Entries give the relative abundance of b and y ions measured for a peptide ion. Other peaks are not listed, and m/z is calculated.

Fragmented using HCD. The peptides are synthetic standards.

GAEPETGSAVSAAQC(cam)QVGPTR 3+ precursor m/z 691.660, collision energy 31
430.2408(100%) <y4>
175.1190(65%) <y1>
817.3985(50%) <y7>
657.3679(36%) <y6>
945.4571(35%) <y8>
129.0659(33%) <b2>
529.3093(30%) <y5>
373.2194(24%) <y3>
1128.5167(19%) <b13>
729.3050(18%) <b8>
258.1085(15%) <b3>
187.1133(14%) <y3^2+>
1174.5634(13%) <y11>
1016.4942(12%) <y9>
899.4105(9%) <b10>
355.1612(8%) <b4>
473.2322(8%) <y8^2+>
585.2515(8%) <b6>
1273.6317(6%) <y12>
1057.4796(6%) <b12>
329.1876(4%) <y6^2+>
642.2729(4%) <b7>
508.7507(4%) <y9^2+>
215.6241(3%) <y4^2+>
409.2029(3%) <y7^2+>
587.7853(3%) <y11^2+>
908.4363(2%) <y18^2+>
544.2693(2%) <y10^2+>
1008.4762(2%) <y20^2+>
986.4425(1%) <b11>

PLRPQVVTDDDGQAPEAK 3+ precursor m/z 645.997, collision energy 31
444.2453(100%) <y4>
691.4250(75%) <b6>
346.2161(68%) <b6^2+>
1146.4910(54%) <y11>
592.3566(48%) <b5>
790.4934(44%) <b7>
515.2824(41%) <y5>
700.3624(36%) <y7>
147.1128(34%) <y1>
296.6819(28%) <b5^2+>
218.1499(26%) <y2>
930.4163(20%) <y9>
1045.4432(20%) <y10>
446.2742(20%) <b8^2+>
815.3893(17%) <y8>
561.3011(15%) <b10^2+>
367.2452(13%) <b3>
395.7503(13%) <b7^2+>
1293.6433(7%) <b12>
222.6263(7%) <y4^2+>
891.5411(6%) <b8>
258.1448(6%) <y5^2+>
1006.5680(6%) <b9>
1245.5593(6%) <y12>
211.1441(6%) <b2>
711.3546(5%) <b13^2+>
643.3409(2%) <y6>
408.1983(2%) <y8^2+>
1236.6219(2%) <b11>
503.7876(1%) <b9^2+>
795.3995(1%) <b15^2+>
174.0999(1%) <y3^2+>
895.4394(1%) <b17^2+>
623.2833(1%) <y12^2+>
1121.5950(1%) <b10>

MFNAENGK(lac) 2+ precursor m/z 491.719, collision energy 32
219.1339(100%) <y1>
276.1554(92%) <y2>
279.1162(64%) <b2>
393.1591(61%) <b3>
464.1962(31%) <b4>
390.1983(20%) <y3>
593.2388(12%) <b5>
764.3032(9%) <b7>
590.2780(6%) <y5>
707.2817(5%) <b6>
519.2409(5%) <y4>
704.3210(3%) <y6>
851.3893(1%) <y7>
426.1983(1%) <y7^2+>

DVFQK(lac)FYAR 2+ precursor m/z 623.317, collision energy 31
756.4039(100%) <y5>
556.2878(78%) <y4>
1031.5309(71%) <y7>
884.4625(67%) <y6>
175.1190(60%) <y1>
215.1026(49%) <b2>
409.2194(36%) <y3>
246.1561(34%) <y2>
362.1711(16%) <b3>
516.2691(13%) <y7^2+>
690.3457(7%) <b5>
378.7056(4%) <y5^2+>
442.7349(2%) <y6^2+>
1071.5145(2%) <b8>
419.2107(1%) <b6^2+>

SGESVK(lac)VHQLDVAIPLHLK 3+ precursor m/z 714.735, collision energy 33
607.3926(100%) <y5>
873.4753(51%) <b16^2+>
147.1128(36%) <y1>
935.0515(34%) <y16^2+>
842.0012(33%) <y14^2+>
145.0608(32%) <b2>
274.1034(25%) <b3>
1005.6091(25%) <y9>
791.5138(23%) <y7>
720.4767(21%) <y6>
692.4090(21%) <y12^2+>
1118.6932(21%) <y10>
397.2558(16%) <y3>
890.5822(15%) <y8>
1252.6168(14%) <b11>
1246.7518(12%) <y11>
891.5355(11%) <y15^2+>
1422.7223(11%) <b13>
361.1354(11%) <b4>
304.2000(9%) <y5^2+>
260.1969(8%) <y2>
626.8120(8%) <b11^2+>
1383.8107(8%) <y12>
999.5728(7%) <y17^2+>
1482.8792(6%) <y13>
510.3398(6%) <y4>
741.9432(6%) <y13^2+>
896.4472(5%) <b8>
460.2038(5%) <b5>

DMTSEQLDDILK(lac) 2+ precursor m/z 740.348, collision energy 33
1132.5732(100%) <y9>
247.0747(96%) <b2>
1233.6208(61%) <y10>
219.1339(54%) <y1>
1045.5411(46%) <y8>
348.1224(35%) <b3>
788.4400(23%) <y6>

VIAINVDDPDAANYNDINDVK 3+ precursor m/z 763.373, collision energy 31
284.1969(100%) <b3>
213.1598(90%) <b2>
817.4050(75%) <y7>
980.4683(45%) <y8>
1094.5112(43%) <y9>
147.1128(42%) <y1>
475.2511(41%) <y4>
246.1812(40%) <y2>
840.4462(35%) <b8>
703.3621(28%) <y6>
588.3351(27%) <y5>
397.2809(22%) <b4>
1165.5483(20%) <y10>
610.3923(20%) <b6>
1052.5259(19%) <b10>
361.2082(15%) <y3>
511.3239(15%) <b5>
724.8362(11%) <y13^2+>
1448.6652(10%) <y13>
1236.5854(8%) <y11>
725.4192(7%) <b7>
1123.5630(7%) <b11>
1194.6001(5%) <b12>
490.7378(5%) <y8^2+>
1351.6124(4%) <y12>
409.2061(3%) <y7^2+>
782.3497(3%) <y14^2+>
1678.7191(3%) <y15>
1563.6921(3%) <y14>
547.7593(2%) <y9^2+>
889.3974(1%) <y16^2+>
618.7964(1%) <y11^2+>
1308.6431(1%) <b13>
583.2778(1%) <y10^2+>
1777.7875(1%) <y16>

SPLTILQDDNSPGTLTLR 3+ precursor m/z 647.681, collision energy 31
757.4567(100%) <y7>
175.1190(53%) <y1>
379.2320(53%) <y7^2+>
660.4039(41%) <y6>
298.1761(34%) <b3>
512.3079(23%) <b5>
185.0921(20%) <b2>
399.2238(18%) <b4>
288.2030(11%) <y2>
625.3920(9%) <b6>
502.3347(9%) <y4>
844.4887(8%) <y8>
753.4505(6%) <b7>
868.4775(6%) <b8>
958.5316(5%) <y9>
422.7480(4%) <y8^2+>
983.5044(4%) <b9>
1188.5854(3%) <y11>
1097.5474(2%) <b10>
195.1290(1%) <y3^2+>
1184.5793(1%) <b11>

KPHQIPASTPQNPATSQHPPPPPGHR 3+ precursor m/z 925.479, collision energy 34
854.4631(100%) <y8>
1086.0406(33%) <y21^2+>
427.7352(22%) <y8^2+>
757.4104(17%) <y7>
379.2088(14%) <y7^2+>
363.2139(11%) <b3>
175.1190(11%) <y1>
907.9559(11%) <y17^2+>
604.3566(10%) <b5>

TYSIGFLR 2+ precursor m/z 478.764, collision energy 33
605.3770(100%) <y5>
175.1190(68%) <y1>
492.2929(18%) <y4>
265.1183(14%) <b2>
288.2030(14%) <y2>
435.2714(12%) <y3>

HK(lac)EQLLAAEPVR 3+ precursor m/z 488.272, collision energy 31
642.3569(100%) <y6>
175.1190(99%) <y1>
708.3675(66%) <b5>
371.2401(62%) <y3>
571.3198(58%) <y5>
595.2834(58%) <b4>
755.4410(29%) <y7>
338.1823(29%) <b2>
298.1454(26%) <b4^2+>
500.2827(22%) <y4>
821.4516(11%) <b6>
186.1237(10%) <y3^2+>
446.7480(5%) <b7^2+>
354.6874(4%) <b5^2+>
411.2294(4%) <b6^2+>
892.4887(4%) <b7>
1092.5684(2%) <b9>
482.2665(2%) <b8^2+>
321.6821(1%) <y6^2+>
963.5258(1%) <b8>
467.2249(1%) <b3>
434.7662(1%) <y8^2+>
274.1874(1%) <y2>

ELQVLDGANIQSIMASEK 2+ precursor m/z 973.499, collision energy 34
371.1925(100%) <b3>
147.1128(70%) <y1>
565.2650(66%) <y5>
1248.6252(65%) <y12>
1363.6522(60%) <y13>
765.3811(58%) <y7>
243.1339(46%) <b2>
1476.7363(44%) <y14>
678.3491(38%) <y6>
893.4397(29%) <y8>
1191.6038(27%) <y11>
434.2245(25%) <y4>
363.1874(23%) <y3>
276.1554(22%) <y2>